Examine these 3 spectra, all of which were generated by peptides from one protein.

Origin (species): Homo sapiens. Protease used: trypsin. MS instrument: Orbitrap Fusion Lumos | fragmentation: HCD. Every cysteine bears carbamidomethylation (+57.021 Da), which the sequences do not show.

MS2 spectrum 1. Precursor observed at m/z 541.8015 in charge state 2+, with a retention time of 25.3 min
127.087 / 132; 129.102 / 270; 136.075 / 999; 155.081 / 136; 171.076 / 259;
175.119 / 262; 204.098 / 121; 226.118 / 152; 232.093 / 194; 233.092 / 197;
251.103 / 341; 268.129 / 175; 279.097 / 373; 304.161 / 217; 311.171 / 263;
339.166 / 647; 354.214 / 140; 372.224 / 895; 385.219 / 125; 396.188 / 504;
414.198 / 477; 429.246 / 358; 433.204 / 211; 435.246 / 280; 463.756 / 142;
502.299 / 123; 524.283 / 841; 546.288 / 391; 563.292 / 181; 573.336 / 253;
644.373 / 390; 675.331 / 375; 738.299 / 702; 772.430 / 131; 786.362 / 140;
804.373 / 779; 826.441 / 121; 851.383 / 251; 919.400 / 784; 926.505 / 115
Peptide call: GVGPQAAAAAAAK [99%]
Labelled peaks:
127.087 / 132 (?); 129.102 / 270 (a2); 136.075 / 999 (?); 155.081 / 136 (?); 171.076 / 259 (?);
175.119 / 262 (?); 204.098 / 121 (?); 226.118 / 152 (?); 232.093 / 194 (?); 233.092 / 197 (?);
251.103 / 341 (?); 268.129 / 175 (?); 279.097 / 373 (?); 304.161 / 217 (?); 311.171 / 263 (b4);
339.166 / 647 (?); 354.214 / 140 (?); 372.224 / 895 (?); 385.219 / 125 (?); 396.188 / 504 (?);
414.198 / 477 (?); 429.246 / 358 (?); 433.204 / 211 (?); 435.246 / 280 (y10^2+); 463.756 / 142 (y11^2+);
502.299 / 123 (y6); 524.283 / 841 (?); 546.288 / 391 (?); 563.292 / 181 (b7-H2O); 573.336 / 253 (y7);
644.373 / 390 (y8); 675.331 / 375 (?); 738.299 / 702 (?); 772.430 / 131 (y9); 786.362 / 140 (?);
804.373 / 779 (?); 826.441 / 121 (?); 851.383 / 251 (?); 919.400 / 784 (?); 926.505 / 115 (y11)

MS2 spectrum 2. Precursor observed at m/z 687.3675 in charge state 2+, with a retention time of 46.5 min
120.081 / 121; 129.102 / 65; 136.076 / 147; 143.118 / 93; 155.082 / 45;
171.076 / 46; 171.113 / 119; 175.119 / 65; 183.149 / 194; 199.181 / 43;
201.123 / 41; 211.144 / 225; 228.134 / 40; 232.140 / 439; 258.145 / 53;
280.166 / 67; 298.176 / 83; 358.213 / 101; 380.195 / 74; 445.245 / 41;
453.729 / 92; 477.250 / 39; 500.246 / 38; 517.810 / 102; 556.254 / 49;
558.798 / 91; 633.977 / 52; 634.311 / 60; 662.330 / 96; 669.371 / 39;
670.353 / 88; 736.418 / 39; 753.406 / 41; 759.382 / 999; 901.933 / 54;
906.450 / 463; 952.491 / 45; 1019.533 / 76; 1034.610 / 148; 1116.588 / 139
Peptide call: GLSPIFPGGACLGK [99%]
Labelled peaks:
120.081 / 121 (Imm-F); 129.102 / 65 (y1-H2O); 136.076 / 147 (?); 143.118 / 93 (a2); 155.082 / 45 (int PG);
171.076 / 46 (?); 171.113 / 119 (b2); 175.119 / 65 (?); 183.149 / 194 (int PI-CO); 199.181 / 43 (?);
201.123 / 41 (int LS); 211.144 / 225 (int PI); 228.134 / 40 (?); 232.140 / 439 (?); 258.145 / 53 (b3);
280.166 / 67 (int LSP-H2O); 298.176 / 83 (int LSP); 358.213 / 101 (int PIF); 380.195 / 74 (y8^2+); 445.245 / 41 (int SPIF);
453.729 / 92 (y9^2+); 477.250 / 39 (y4); 500.246 / 38 (?); 517.810 / 102 (?); 556.254 / 49 (int PGGACL);
558.798 / 91 (y11^2+); 633.977 / 52 (?); 634.311 / 60 (?); 662.330 / 96 (y7); 669.371 / 39 (?);
670.353 / 88 (?); 736.418 / 39 (?); 753.406 / 41 (?); 759.382 / 999 (y8); 901.933 / 54 (?);
906.450 / 463 (y9); 952.491 / 45 (?); 1019.533 / 76 (y10); 1034.610 / 148 (?); 1116.588 / 139 (y11)

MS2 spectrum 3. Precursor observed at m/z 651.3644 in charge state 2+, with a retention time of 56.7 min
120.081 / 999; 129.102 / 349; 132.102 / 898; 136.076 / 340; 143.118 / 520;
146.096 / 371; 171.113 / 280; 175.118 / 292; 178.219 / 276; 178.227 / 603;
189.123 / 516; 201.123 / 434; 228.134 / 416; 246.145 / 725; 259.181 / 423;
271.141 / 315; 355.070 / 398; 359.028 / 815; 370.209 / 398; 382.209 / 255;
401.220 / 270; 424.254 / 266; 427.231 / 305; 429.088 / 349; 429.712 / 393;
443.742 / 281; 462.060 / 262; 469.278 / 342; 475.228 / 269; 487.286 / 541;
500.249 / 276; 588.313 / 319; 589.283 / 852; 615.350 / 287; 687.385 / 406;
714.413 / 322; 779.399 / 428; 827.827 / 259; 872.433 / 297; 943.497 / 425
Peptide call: AAQFGLVGAAGLGGL [99%]
Labelled peaks:
120.081 / 999 (Imm-F); 129.102 / 349 (?); 132.102 / 898 (y1); 136.076 / 340 (?); 143.118 / 520 (?);
146.096 / 371 (?); 171.113 / 280 (y2-H2O); 175.118 / 292 (?); 178.219 / 276 (?); 178.227 / 603 (?);
189.123 / 516 (y2); 201.123 / 434 (?); 228.134 / 416 (y3-H2O); 246.145 / 725 (y3); 259.181 / 423 (?);
271.141 / 315 (b3); 355.070 / 398 (?); 359.028 / 815 (?); 370.209 / 398 (?); 382.209 / 255 (?);
401.220 / 270 (?); 424.254 / 266 (?); 427.231 / 305 (?); 429.088 / 349 (?); 429.712 / 393 (?);
443.742 / 281 (?); 462.060 / 262 (?); 469.278 / 342 (?); 475.228 / 269 (b5); 487.286 / 541 (y6);
500.249 / 276 (?); 588.313 / 319 (b6); 589.283 / 852 (?); 615.350 / 287 (y8); 687.385 / 406 (b7);
714.413 / 322 (y9); 779.399 / 428 (?); 827.827 / 259 (?); 872.433 / 297 (?); 943.497 / 425 (b11)

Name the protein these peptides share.
Elastin (ELN, P15502).

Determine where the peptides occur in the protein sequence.
GVGPQAAAAAAAK (249-261), AAQFGLVGAAGLGGL (698-712), GLSPIFPGGACLGK (766-779).

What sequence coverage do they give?
Sequence coverage: 42/786 residues, 5%.